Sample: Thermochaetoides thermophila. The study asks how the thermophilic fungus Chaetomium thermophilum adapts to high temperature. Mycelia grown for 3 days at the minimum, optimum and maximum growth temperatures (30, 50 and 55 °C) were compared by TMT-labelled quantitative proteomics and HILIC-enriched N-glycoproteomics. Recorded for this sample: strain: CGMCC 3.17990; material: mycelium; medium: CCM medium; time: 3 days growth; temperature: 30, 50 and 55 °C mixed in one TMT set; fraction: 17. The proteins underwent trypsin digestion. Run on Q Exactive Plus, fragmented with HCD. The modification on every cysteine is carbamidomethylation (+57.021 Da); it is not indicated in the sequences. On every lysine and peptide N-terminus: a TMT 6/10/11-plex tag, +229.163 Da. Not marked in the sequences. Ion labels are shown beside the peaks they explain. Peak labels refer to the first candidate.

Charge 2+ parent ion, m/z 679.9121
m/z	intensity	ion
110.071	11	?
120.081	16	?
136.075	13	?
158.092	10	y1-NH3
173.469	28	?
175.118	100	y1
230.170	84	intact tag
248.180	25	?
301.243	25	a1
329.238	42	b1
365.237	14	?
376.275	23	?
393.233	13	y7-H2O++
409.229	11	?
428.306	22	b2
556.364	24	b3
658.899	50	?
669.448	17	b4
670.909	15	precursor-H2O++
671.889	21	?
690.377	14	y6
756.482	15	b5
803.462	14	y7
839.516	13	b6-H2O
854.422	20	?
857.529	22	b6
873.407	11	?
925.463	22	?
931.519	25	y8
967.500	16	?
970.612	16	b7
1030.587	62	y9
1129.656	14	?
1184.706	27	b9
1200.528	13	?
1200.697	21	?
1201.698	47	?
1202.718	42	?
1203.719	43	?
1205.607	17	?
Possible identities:
1) VVQLSTLVDR 99%
Mods: only the fixed ones
Mass error: -2.6 ppm
Cleavages seen: 8 of 9
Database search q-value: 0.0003
Order not shown by the fragments: V8-D9